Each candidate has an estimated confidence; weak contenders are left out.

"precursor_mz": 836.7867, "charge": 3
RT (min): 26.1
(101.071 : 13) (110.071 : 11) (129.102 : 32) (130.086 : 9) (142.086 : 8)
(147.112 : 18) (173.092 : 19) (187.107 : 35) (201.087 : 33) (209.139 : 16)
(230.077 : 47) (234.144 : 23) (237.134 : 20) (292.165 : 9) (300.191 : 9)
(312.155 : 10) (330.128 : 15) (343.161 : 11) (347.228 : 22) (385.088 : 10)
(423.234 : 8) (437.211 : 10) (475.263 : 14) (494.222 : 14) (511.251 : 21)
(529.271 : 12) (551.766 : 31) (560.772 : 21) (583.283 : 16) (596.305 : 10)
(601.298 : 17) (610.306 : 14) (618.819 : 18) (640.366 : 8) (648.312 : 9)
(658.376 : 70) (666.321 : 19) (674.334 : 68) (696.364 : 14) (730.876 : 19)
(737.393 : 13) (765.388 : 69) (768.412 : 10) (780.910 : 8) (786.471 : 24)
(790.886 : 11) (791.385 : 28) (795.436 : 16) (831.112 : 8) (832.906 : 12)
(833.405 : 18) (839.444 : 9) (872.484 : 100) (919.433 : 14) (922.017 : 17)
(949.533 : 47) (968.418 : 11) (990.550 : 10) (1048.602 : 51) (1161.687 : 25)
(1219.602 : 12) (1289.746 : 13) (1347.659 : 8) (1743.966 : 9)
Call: DNIK(cm)HVPGGGSVQIVYKPVDLSK
Estimated confidence: medium, 75%
Observed mass: 2507.338 Da
Ion assignments: imm Q 101.07, imm H 110.07, y1-18 129.10, y1-17 130.09, y1 147.11, int. SV 187.11, int. HV-28 209.14, b2 230.08, y2 234.14, int. HV 237.13, int. YK 292.17, int. IK(cm) 300.19, int. PVD 312.16, b3 343.16, y3 347.23, int. K(cm)HV 423.23, b4-18 511.25, b11-18^2 551.77, b11^2 560.77, b12-18^2 601.30, b12^2 610.31, y6-18 640.37, b5-18 648.31, y6 658.38, b5 666.32, b13^2 674.33, b14^2 730.88, a6 737.39, b6 765.39, y7 786.47, prec-17^3 831.11, y17^2 872.48, y18^2 922.02, y8 949.53, y19^2 990.55, y9 1048.60, y10 1161.69, b12 1219.60, y11 1289.75, b13 1347.66, y17 1743.97

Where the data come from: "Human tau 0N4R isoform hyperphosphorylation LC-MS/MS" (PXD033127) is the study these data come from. The sample analysed here came from Homo sapiens. Sample conditions: material: recombinant tau 0N4R protein; genotype: wild type tau; treatment: PKA then SAPK4 phosphorylation. The digest was prepared with trypsin. Instrument for these spectra: Q Exactive.